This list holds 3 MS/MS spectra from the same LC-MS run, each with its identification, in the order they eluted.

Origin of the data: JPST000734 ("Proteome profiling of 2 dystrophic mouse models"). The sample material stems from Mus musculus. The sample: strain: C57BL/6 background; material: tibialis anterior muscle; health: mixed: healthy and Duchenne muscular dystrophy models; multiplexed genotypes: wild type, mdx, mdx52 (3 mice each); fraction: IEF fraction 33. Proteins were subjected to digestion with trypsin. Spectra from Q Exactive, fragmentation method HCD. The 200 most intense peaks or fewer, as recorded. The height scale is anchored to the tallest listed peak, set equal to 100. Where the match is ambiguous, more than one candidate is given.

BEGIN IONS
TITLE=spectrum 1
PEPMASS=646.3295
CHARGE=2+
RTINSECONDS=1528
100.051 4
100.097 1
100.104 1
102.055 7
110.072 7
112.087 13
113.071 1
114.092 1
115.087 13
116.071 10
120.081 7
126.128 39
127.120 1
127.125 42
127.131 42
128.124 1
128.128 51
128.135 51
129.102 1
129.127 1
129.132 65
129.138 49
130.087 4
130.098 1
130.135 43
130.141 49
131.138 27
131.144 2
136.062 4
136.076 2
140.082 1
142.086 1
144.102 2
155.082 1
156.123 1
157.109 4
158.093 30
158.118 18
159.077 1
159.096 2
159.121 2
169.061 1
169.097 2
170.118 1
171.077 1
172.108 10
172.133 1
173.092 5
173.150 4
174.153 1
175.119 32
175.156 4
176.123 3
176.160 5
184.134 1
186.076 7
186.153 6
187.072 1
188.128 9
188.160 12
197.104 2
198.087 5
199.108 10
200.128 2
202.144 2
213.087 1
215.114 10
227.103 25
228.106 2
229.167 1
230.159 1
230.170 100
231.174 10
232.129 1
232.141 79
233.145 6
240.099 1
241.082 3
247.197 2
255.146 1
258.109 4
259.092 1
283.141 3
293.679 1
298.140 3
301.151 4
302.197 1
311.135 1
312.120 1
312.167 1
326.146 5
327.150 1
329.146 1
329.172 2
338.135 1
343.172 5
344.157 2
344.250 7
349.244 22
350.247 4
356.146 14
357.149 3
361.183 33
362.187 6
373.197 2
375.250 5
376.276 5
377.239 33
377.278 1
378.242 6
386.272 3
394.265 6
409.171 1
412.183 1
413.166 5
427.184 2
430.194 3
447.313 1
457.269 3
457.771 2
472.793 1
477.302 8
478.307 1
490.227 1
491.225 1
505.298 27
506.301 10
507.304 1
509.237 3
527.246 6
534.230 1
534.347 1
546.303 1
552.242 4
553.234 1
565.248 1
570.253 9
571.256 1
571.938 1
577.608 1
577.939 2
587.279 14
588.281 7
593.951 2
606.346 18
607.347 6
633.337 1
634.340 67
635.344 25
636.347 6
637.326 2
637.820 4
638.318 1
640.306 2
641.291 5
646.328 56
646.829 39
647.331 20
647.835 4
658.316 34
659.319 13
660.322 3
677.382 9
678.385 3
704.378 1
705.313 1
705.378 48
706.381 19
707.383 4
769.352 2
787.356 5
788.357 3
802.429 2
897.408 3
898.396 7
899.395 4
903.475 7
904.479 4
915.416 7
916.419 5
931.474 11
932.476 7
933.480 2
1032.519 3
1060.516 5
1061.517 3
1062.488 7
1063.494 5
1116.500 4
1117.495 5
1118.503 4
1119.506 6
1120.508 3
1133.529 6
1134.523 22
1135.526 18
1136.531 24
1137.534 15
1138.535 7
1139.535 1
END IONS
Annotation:
175.119,y1 +R
232.141,y2 +G
361.183,y3 +E
490.227,y4 +E
587.279,y5 +P
658.316,y6 +A
787.356,y7 +E
915.416,y8 +Q
377.239,b1 +[TMT6plex]-F
505.298,b2 +Q
634.340,b3 +E
705.378,b4 +A
802.429,b5 +P
931.474,b6 +E
1060.516,b7 +E
157.109,y1-H2O
158.093,y1-NH3
215.114,y2-NH3
343.172,y3-H2O
344.157,y3-NH3
570.253,y5-NH3
640.306,y6-H2O
641.291,y6-NH3
769.352,y7-H2O
897.408,y8-H2O
898.396,y8-NH3
349.244,a1
477.302,a2
606.346,a3
677.382,a4
903.475,a6
1032.519,a7
637.326,parent-H2O²⁺
637.820,parent-NH3²⁺
646.328,parent²⁺
159.077,internal EG-CO
169.061,internal EG-H2O
169.097,internal AP
187.072,internal EG
199.108,internal PE-CO
227.103,internal PE
240.099,internal QE-H2O
241.082,internal EE-H2O
258.109,internal QE
259.092,internal EE
298.140,internal EAP
311.135,internal QEA-H2O
329.146,internal QEA
338.135,internal PEE-H2O
356.146,internal PEE
413.166,internal PEEG
427.184,internal EAPE
102.055,imm(E)
112.087,imm(R-NH3)
120.081,imm(F)
230.170,cleaved tag
126.128,reporter
127.120,reporter
127.125,reporter
127.131,reporter
128.124,reporter
128.128,reporter
128.135,reporter
129.127,reporter
129.132,reporter
129.138,reporter
130.135,reporter
130.141,reporter
131.138,reporter
131.144,reporter
159.096,y1-NH3 isotope
176.123,y1 isotope
228.106,internal PE isotope
231.174,cleaved tag isotope
233.145,y2 isotope
350.247,a1 isotope
357.149,internal PEE isotope
362.187,y3 isotope
378.242,b1 isotope
478.307,a2 isotope
506.301,b2 isotope
507.304,b2 2nd isotope
571.256,y5-NH3 isotope
588.281,y5 isotope
607.347,a3 isotope
635.344,b3 isotope
636.347,b3 2nd isotope
638.318,parent-NH3²⁺ isotope
646.829,parent²⁺ isotope
647.331,parent²⁺ 2nd isotope
647.835,parent²⁺ 3rd isotope
659.319,y6 isotope
660.322,y6 2nd isotope
678.385,a4 isotope
706.381,b4 isotope
707.383,b4 2nd isotope
788.357,y7 isotope
899.395,y8-NH3 isotope
904.479,a6 isotope
916.419,y8 isotope
932.476,b6 isotope
933.480,b6 2nd isotope
1061.517,b7 isotope
Ranking:
1. [TMT6plex]-FQEAPEEGR - confident, 99%
Chemical formula: C53[13C]4H87N14[15N]O19; Calculated monoisotopic mass: 1290.6407 Da; Share of listed intensity explained: 80%; Observed mass: 1290.644 Da

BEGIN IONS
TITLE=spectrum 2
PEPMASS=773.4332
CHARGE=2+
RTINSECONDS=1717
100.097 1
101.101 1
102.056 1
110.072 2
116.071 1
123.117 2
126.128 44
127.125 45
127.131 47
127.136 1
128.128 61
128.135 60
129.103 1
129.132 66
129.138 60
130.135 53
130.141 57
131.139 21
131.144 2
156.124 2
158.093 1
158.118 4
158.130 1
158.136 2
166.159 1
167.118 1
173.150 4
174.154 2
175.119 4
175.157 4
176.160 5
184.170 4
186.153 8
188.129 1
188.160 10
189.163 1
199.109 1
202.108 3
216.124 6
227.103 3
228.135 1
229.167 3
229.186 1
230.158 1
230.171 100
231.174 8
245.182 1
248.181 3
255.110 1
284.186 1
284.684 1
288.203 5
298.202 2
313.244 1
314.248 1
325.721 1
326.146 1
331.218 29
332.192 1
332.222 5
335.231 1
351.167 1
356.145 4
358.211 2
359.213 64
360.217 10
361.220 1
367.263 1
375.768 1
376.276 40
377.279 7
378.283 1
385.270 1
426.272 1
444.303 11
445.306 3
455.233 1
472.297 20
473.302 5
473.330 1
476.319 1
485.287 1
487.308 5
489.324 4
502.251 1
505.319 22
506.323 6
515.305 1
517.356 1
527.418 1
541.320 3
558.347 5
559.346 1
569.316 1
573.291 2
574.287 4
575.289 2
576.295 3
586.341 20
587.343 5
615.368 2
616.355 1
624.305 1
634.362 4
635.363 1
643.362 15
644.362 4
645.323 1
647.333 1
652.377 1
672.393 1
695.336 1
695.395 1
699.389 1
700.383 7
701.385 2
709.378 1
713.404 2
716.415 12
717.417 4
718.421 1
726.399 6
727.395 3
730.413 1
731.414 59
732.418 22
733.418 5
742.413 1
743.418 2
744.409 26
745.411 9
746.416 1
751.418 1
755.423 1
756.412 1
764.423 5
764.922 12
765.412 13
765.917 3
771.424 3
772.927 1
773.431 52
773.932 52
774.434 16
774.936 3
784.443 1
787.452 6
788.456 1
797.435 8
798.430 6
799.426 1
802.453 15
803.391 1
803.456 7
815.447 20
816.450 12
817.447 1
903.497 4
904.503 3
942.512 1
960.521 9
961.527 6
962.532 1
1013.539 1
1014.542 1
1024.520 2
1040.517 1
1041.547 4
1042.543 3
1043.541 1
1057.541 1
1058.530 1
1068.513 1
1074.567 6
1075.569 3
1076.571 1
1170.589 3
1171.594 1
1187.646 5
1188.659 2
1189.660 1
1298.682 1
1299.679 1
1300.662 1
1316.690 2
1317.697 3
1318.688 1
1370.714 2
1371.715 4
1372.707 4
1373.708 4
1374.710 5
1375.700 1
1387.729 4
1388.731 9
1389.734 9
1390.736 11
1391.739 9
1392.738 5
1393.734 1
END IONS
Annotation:
376.276,y1 +K[TMT6plex]
505.319,y2 +E
634.362,y3 +E
731.414,y4 +P
802.453,y5 +A
903.497,y6 +T
960.521,y7 +G
1074.567,y8 +N
1187.646,y9 +L
359.213,b1 +[TMT6plex]-E
472.297,b2 +L
586.341,b3 +N
643.362,b4 +G
744.409,b5 +T
815.447,b6 +A
1041.547,b8 +PE
1170.589,b9 +E
487.308,y2-H2O
616.355,y3-H2O
713.404,y4-H2O
784.443,y5-H2O
942.512,y7-H2O
1057.541,y8-NH3
569.316,b3-NH3
726.399,b5-H2O
797.435,b6-H2O
1024.520,b8-NH3
331.218,a1
444.303,a2
558.347,a3
615.368,a4
716.415,a5
787.452,a6
764.423,parent-H2O²⁺
764.922,parent-NH3²⁺
773.431,parent²⁺
199.109,internal PE-CO
227.103,internal PE
228.135,internal LN
356.145,internal PEE
102.056,imm(E)
230.171,cleaved tag
126.128,reporter
127.125,reporter
127.131,reporter
127.136,reporter
128.128,reporter
128.135,reporter
129.132,reporter
129.138,reporter
130.135,reporter
130.141,reporter
131.139,reporter
131.144,reporter
231.174,cleaved tag isotope
332.222,a1 isotope
360.217,b1 isotope
361.220,b1 2nd isotope
377.279,y1 isotope
378.283,y1 2nd isotope
445.306,a2 isotope
473.302,b2 isotope
506.323,y2 isotope
559.346,a3 isotope
587.343,b3 isotope
635.363,y3 isotope
644.362,b4 isotope
717.417,a5 isotope
718.421,a5 2nd isotope
732.418,y4 isotope
733.418,y4 2nd isotope
745.411,b5 isotope
746.416,b5 2nd isotope
773.932,parent²⁺ isotope
774.434,parent²⁺ 2nd isotope
774.936,parent²⁺ 3rd isotope
788.456,a6 isotope
803.456,y5 isotope
816.450,b6 isotope
817.447,b6 2nd isotope
904.503,y6 isotope
961.527,y7 isotope
962.532,y7 2nd isotope
1042.543,b8 isotope
1043.541,b8 2nd isotope
1075.569,y8 isotope
1076.571,y8 2nd isotope
1171.594,b9 isotope
1188.659,y9 isotope
1189.660,y9 2nd isotope
Ranking:
1. [TMT6plex]-ELNGTAPEEK[TMT6plex] - confident, 99%
Chemical formula: C61[13C]8H114N14[15N]2O23; Calculated monoisotopic mass: 1544.8452 Da; Share of listed intensity explained: 84%; Observed mass: 1544.852 Da

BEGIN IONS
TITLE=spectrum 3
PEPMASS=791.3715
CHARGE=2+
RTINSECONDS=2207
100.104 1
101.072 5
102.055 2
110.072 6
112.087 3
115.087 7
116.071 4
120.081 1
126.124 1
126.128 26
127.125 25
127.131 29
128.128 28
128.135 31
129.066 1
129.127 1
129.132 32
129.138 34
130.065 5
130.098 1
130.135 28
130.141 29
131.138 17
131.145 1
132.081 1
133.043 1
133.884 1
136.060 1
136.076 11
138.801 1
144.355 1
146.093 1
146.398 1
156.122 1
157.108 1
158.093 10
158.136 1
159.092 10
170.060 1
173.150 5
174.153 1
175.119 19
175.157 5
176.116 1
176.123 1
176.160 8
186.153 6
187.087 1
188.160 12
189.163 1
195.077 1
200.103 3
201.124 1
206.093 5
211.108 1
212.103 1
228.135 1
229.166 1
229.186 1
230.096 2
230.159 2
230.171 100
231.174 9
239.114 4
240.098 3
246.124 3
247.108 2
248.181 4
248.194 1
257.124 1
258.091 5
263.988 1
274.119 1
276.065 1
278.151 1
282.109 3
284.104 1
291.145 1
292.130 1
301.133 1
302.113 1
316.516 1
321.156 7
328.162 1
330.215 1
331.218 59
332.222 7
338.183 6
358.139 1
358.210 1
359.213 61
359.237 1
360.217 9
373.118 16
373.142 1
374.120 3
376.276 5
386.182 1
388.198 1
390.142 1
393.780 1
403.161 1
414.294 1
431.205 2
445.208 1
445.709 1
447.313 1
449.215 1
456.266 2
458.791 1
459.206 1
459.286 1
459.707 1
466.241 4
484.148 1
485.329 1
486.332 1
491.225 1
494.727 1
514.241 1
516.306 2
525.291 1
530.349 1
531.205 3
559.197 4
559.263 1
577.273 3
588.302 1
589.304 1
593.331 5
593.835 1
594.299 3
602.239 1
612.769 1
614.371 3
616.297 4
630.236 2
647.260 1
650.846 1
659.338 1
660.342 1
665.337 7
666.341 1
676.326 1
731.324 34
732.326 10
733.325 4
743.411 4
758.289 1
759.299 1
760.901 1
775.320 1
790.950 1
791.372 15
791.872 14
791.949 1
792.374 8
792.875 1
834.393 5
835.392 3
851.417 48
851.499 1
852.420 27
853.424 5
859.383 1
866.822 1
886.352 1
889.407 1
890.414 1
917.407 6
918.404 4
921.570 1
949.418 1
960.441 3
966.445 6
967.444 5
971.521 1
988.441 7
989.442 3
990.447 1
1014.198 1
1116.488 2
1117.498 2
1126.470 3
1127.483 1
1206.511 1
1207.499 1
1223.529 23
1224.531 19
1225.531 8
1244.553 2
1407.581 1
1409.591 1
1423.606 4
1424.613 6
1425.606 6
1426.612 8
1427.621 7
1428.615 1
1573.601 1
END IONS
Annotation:
175.119,y1 +R
338.183,y2 +Y
466.241,y3 +Q
594.299,y4 +Q
665.337,y5 +A
851.417,y6 +W
966.445,y7 +D
1126.470,y8 +C[Carbamidomethyl]
1223.529,y9 +P
359.213,b1 +[TMT6plex]-E
456.266,b2 +P
616.297,b3 +C[Carbamidomethyl]
731.324,b4 +D
917.407,b5 +W
988.441,b6 +A
1244.553,b8 +QQ
157.108,y1-H2O
158.093,y1-NH3
321.156,y2-NH3
449.215,y3-NH3
577.273,y4-NH3
834.393,y6-NH3
949.418,y7-NH3
1206.511,y9-NH3
331.218,a1
588.302,a3
889.407,a5
960.441,a6
791.372,parent²⁺
200.103,internal AQ
230.096,internal PC[Carbamidomethyl]-CO
257.124,internal QQ
258.091,internal PC[Carbamidomethyl]
274.119,internal DW-CO
276.065,internal C[Carbamidomethyl]D
292.130,internal QY
302.113,internal DW
328.162,internal AQQ
373.118,internal PC[Carbamidomethyl]D
386.182,internal WAQ
491.225,internal AQQY
514.241,internal WAQQ
559.197,internal PC[Carbamidomethyl]DW
630.236,internal PC[Carbamidomethyl]DWA
758.289,internal PC[Carbamidomethyl]DWAQ
101.072,imm(Q)
102.055,imm(E)
112.087,imm(R-NH3)
133.043,imm(C(cam))
136.076,imm(Y)
159.092,imm(W)
230.171,cleaved tag
126.124,reporter
126.128,reporter
127.125,reporter
127.131,reporter
128.128,reporter
128.135,reporter
129.127,reporter
129.132,reporter
129.138,reporter
130.135,reporter
130.141,reporter
131.138,reporter
131.145,reporter
176.123,y1 isotope
231.174,cleaved tag isotope
332.222,a1 isotope
360.217,b1 isotope
374.120,internal PC[Carbamidomethyl]D isotope
589.304,a3 isotope
666.341,y5 isotope
732.326,b4 isotope
733.325,b4 2nd isotope
759.299,internal PC[Carbamidomethyl]DWAQ isotope
791.872,parent²⁺ isotope
792.374,parent²⁺ 2nd isotope
792.875,parent²⁺ 3rd isotope
835.392,y6-NH3 isotope
852.420,y6 isotope
853.424,y6 2nd isotope
890.414,a5 isotope
918.404,b5 isotope
967.444,y7 isotope
989.442,b6 isotope
990.447,b6 2nd isotope
1127.483,y8 isotope
1224.531,y9 isotope
1225.531,y9 2nd isotope
Ranking:
1. [TMT6plex]-EPC[Carbamidomethyl]DWAQQYR - confident, 99%
Chemical formula: C66[13C]4H101N18[15N]O21S; Calculated monoisotopic mass: 1580.7245 Da; Share of listed intensity explained: 81%; Observed mass: 1580.728 Da